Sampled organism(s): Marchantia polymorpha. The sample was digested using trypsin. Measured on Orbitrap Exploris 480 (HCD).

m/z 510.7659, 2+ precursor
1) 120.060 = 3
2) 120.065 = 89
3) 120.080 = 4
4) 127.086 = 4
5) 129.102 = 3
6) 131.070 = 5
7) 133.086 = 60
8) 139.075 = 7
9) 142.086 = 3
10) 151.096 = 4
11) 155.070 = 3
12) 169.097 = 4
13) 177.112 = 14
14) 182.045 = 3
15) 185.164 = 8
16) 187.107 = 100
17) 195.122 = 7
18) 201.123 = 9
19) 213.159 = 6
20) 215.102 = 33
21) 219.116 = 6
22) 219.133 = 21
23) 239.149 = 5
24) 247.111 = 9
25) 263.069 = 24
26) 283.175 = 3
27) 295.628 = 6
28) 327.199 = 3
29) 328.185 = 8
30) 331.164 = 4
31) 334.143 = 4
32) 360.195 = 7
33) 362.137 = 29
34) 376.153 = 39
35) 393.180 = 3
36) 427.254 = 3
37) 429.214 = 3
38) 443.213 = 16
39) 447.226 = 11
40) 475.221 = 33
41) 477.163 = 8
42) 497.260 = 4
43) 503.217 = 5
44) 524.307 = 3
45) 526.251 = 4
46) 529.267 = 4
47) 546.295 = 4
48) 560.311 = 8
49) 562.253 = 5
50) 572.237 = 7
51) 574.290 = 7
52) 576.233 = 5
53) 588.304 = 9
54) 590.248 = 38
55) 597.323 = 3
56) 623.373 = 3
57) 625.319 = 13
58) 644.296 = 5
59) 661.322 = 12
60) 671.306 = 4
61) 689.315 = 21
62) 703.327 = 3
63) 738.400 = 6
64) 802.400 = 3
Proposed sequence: DVLDM[Oxidation]VLVT (high)
Chemical formula: C44H77N9O16S
Theoretical neutral mass: 1019.5209 Da
Mass error: -3.6 ppm
Share of listed intensity explained: 70%
Order not fixed by the main ion series: D1-V2
Fragment matches:
120.07  y_1
219.13  y_2
215.10  b_2
328.19  b_3
443.21  b_4
590.25  b_5
689.32  b_6
802.40  b_7
201.12  y_2-H2O
560.31  y_5-H2O
526.25  b_5-CH4SO
572.24  b_5-H2O
625.32  b_6-CH4SO
671.31  b_6-H2O
738.40  b_7-CH4SO
187.11  a_2
562.25  a_5
661.32  a_6
185.16  VL-CO internal
213.16  VL internal
219.12  M[Oxidation]V-CO internal
247.11  M[Oxidation]V internal
263.07  DM[Oxidation] internal
360.20  M[Oxidation]VL internal
362.14  DM[Oxidation]V internal
376.15  LDM[Oxidation] internal
475.22  VLDM[Oxidation] internal